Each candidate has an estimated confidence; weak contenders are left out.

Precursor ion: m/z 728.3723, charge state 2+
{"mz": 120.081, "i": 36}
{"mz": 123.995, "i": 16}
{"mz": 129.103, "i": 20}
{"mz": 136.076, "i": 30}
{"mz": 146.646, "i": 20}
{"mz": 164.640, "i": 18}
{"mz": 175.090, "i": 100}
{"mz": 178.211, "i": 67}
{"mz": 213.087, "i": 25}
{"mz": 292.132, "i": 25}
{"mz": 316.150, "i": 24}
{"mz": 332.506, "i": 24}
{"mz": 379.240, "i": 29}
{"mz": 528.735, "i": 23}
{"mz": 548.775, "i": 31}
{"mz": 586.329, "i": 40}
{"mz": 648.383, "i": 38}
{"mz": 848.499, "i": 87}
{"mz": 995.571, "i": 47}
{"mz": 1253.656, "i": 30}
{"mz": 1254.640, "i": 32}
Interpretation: AMEEFSIMTLRK (90%)
Modified residues: none
Calculated mass: 1454.7262 Da
Error: +2.7 ppm
Share of listed intensity explained: 47%
Bond coverage: 4 of 11
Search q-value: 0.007
Source protein: NFX1-type zinc finger-containing protein 1-like (LOC113498514, A0A7E5W1E6)
Species: Trichoplusia ni
Observed mass: 1454.730 Da
Explained peaks: 120.08 imm. F, 129.10 y1-H2O, 175.09 a2, 648.38 y5, 848.50 y7, 995.57 y8, 1253.66 y10

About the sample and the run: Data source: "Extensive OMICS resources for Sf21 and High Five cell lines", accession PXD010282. The study's record names Spodoptera frugiperda and Trichoplusia ni. The sample: strain: High Five; material: cells; extract: tryptic peptides, high pH reversed-phase prefractionated; method: MaxQuant Andromeda peak list, HCD FTMS. Digestion was done with trypsin. Peaks come from MaxQuant's processed lists, in which most multiply charged fragments are given as 1+.